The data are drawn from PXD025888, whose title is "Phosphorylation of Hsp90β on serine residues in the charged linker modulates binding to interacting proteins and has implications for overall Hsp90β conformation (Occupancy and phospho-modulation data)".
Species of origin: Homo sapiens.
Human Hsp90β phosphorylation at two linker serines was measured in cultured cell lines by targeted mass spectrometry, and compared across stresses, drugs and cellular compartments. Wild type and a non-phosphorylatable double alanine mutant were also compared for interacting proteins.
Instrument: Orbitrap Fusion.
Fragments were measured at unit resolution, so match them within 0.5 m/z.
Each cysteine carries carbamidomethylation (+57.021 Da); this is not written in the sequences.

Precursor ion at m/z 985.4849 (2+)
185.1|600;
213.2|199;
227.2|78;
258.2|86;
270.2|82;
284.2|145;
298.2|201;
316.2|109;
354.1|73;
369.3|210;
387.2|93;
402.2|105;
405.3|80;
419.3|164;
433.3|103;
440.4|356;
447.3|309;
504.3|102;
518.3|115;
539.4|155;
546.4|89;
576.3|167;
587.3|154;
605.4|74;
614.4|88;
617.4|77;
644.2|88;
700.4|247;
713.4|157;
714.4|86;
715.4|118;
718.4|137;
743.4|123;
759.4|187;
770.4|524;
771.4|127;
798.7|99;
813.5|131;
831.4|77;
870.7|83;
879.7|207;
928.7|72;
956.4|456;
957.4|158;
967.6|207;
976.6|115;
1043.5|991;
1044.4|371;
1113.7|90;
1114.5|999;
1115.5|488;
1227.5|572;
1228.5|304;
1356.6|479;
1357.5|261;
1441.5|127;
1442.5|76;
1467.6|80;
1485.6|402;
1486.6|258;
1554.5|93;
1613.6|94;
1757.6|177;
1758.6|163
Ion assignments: 284.2 (y(2)); 447.3 (y(3)); 576.3 (y(4)); 713.4 (y(5)); 770.4 (y(6)); 956.4 (y(7)); 1043.5 (y(8)); 1114.5 (y(9)); 1227.5 (y(10)); 1356.6 (y(11)); 1485.6 (y(12)); 1613.6 (y(13)); 1757.6 (y(15)); 879.7 (y(15)^2+); 928.7 (y(16)^2+); 213.2 (b(2)); 270.2 (b(3)); 614.4 (b(6)); 743.4 (b(7)); 605.4 (y(10)-H2O^2+); 715.4 (a(7)); 185.1 (y(1) or a(2)); 976.6 (precursor-H2O^2+); 714.4 (y(5) isotope); 771.4 (y(6) isotope); 957.4 (y(7) isotope); 1044.4 (y(8) isotope); 1115.5 (y(9) isotope); 1228.5 (y(10) isotope); 1357.5 (y(11) isotope); 1486.6 (y(12) isotope); 1758.6 (y(15) isotope)
Suggested sequence: LVGSQEELASWGHEYVR(+10) 99%
Modifications: a heavy SILAC label on R17
Chemical formula: C81[13C]6H130N20[15N]4O28
Calculated mass: 1968.9569 Da
Mass error: -0.8 ppm
Matched intensity: 70%
From protein: 26S proteasome non-ATPase regulatory subunit 2 (PSMD2, Q13200)
Protein's organism: Homo sapiens
Order not fixed by the main ion series: V16-R17